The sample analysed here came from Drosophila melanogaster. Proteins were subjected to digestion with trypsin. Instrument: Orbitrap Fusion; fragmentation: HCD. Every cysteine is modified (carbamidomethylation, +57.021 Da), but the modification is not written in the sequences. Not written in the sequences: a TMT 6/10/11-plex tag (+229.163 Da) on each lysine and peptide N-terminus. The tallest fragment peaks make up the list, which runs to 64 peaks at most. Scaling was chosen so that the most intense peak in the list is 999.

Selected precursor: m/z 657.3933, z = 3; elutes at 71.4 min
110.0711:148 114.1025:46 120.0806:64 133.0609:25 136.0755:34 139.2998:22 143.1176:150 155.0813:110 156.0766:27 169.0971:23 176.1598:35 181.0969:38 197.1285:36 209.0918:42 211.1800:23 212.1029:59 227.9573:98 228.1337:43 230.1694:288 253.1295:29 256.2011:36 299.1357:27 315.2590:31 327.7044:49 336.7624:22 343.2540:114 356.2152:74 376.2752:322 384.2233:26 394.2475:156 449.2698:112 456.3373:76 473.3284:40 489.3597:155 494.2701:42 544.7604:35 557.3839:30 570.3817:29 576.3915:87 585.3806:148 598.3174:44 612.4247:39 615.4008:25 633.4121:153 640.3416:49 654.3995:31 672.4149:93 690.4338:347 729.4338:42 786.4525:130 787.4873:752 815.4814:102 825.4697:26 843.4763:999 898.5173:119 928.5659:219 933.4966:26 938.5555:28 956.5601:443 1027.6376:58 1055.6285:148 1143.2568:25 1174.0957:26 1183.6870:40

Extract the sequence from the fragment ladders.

Precursor neutral mass is 1969.158 Da (m/z 657.3933, charge state 3+).

Starting from water plus a proton (19.018), the y series reads from the C-terminus:
y1 376.2752: +357.2574 = K(+229.16)
y2 489.3597: +113.0845 = L/I
y3 576.3915: +87.0318 = S
y4 633.4121: +57.0206 = G
y5 690.4338: +57.0217 = G
y6 787.4873: +97.0535 = P
Mass difference, last y ion to MH+: 1182.68 = an unread stretch

b ions: N-terminus first, starting mass one proton (1.007):
b1 343.2540: +342.2467 = L/I with the terminal +229.16
b2 456.3373: +113.0833 = L/I
b3 585.3806: +129.0433 = E
b4 672.4149: +87.0343 = S
b5 729.4338: +57.0189 = G
b6 786.4525: +57.0187 = G
b7 843.4763: +57.0238 = G
b8 956.5601: +113.0838 = L/I
b9 1055.6285: +99.0684 = V
b10 1183.6870: +128.0585 = Q

Spectrum assigned to LLESGGGLVQPGGSLK (calc. 1969.161 Da). These steps cannot tell L from I.

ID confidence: 0.99
Annotated peaks: PG internal 155.0813, PGG internal 212.1029, VQ internal 228.1337, tag ion 230.1694, PGGS internal 299.1357, a1 315.2590, b1 343.2540, y1 376.2752, y6++ 394.2475, y7-H2O++ 449.2698, b2 456.3373, y2 489.3597, a3 557.3839, y3 576.3915, b3 585.3806, y4-H2O 615.4008, y4 633.4121, b4-H2O 654.3995, b4 672.4149, y5 690.4338, b5 729.4338, b6 786.4525, y6 787.4873, a7 815.4814, b7-H2O 825.4697, b7 843.4763, y7-NH3 898.5173, a8 928.5659, b8-H2O 938.5555, b8 956.5601, a9 1027.6376, b9 1055.6285, b10 1183.6870